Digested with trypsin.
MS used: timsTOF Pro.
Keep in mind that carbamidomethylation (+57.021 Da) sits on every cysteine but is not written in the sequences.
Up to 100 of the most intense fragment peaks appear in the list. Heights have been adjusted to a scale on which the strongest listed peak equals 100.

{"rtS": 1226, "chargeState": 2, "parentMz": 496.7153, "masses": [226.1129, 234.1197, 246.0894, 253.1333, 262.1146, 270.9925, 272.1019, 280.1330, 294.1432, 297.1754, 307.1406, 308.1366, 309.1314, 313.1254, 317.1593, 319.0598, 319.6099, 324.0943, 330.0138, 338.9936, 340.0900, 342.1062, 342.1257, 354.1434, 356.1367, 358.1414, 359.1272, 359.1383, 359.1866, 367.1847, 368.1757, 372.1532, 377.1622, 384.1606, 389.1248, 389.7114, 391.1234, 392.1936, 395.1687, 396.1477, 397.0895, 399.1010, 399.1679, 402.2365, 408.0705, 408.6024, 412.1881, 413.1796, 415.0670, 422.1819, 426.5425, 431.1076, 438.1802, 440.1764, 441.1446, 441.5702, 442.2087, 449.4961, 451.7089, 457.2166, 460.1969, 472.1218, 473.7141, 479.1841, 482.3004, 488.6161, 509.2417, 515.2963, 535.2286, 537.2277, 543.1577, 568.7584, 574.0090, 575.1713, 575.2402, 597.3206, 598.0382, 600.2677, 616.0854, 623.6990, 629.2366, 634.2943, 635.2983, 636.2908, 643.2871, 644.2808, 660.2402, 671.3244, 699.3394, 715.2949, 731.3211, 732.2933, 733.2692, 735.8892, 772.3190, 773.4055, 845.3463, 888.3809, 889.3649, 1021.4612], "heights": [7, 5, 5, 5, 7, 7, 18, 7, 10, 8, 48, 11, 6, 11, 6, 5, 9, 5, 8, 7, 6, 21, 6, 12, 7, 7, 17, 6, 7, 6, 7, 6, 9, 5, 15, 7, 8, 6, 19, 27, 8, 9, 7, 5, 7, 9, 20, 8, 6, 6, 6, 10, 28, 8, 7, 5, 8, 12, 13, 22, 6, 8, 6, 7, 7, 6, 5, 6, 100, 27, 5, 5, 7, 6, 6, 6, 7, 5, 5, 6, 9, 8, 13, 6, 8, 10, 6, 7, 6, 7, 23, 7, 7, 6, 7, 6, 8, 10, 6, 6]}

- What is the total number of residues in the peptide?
  The peptide is 8 residues long.

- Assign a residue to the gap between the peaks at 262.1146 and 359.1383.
  The interval measures 97.0237 and matches asparagine (N) with ammonia loss, residue mass 97.0164.

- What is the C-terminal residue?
  K, lysine.

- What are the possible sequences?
  NFN[Ammonia-loss]VPMCK
ID confidence: 85%

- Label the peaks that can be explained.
  234.1197 = a2, 262.1146 = b2, 294.1432 = internal-N[Ammonia-loss]VP, 307.1406 = y2, 342.1062 = b3-NH3, 359.1383 = b3, 389.1248 = internal-PMC, 438.1802 = y3, 535.2286 = y4, 634.2943 = y5, 731.3211 = y6

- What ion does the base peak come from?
  mz=535.2286; ion=y4; description=the last 4 residues (PMCK), charge 1+

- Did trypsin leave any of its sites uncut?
  No missed cleavages.

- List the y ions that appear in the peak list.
  y2, y3, y4, y5 and y6.

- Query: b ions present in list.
  b2 and b3.